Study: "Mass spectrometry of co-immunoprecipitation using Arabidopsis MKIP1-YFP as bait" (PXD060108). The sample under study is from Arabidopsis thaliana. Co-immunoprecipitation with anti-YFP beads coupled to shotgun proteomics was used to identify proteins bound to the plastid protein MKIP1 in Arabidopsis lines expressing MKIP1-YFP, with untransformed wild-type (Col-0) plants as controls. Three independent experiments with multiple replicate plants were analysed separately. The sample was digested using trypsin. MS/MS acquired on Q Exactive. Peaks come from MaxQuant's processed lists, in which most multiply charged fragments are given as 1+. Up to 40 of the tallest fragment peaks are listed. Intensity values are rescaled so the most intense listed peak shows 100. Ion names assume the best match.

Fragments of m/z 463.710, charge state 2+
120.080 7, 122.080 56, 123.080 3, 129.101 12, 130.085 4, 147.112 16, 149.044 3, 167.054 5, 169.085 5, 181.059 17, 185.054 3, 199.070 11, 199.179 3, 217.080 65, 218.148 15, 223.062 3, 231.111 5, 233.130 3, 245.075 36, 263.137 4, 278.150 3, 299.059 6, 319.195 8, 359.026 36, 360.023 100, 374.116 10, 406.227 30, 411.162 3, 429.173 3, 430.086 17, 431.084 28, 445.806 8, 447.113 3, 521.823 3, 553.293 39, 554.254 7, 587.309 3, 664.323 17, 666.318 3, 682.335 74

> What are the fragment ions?
147.112 -> y1, 218.148 -> y2, 319.195 -> y3, 406.227 -> y4, 553.293 -> y5, 682.335 -> y6, 245.075 -> b2, 374.116 -> b3, 129.101 -> y1-H2O, 130.085 -> y1-NH3, 664.323 -> y6-H2O, 217.080 -> a2, 120.080 -> immonium F

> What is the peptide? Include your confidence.
DEEFSTAK
Posterior probability: 99%
Next best: n/a

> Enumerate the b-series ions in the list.
b2 and b3.

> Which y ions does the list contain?
y1, y2, y3, y4, y5 and y6.

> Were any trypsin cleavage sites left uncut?
Count: 0.

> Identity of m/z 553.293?
The annotation at m/z 553.293 is y5, which stands for the last 5 residues (FSTAK), charge 1+.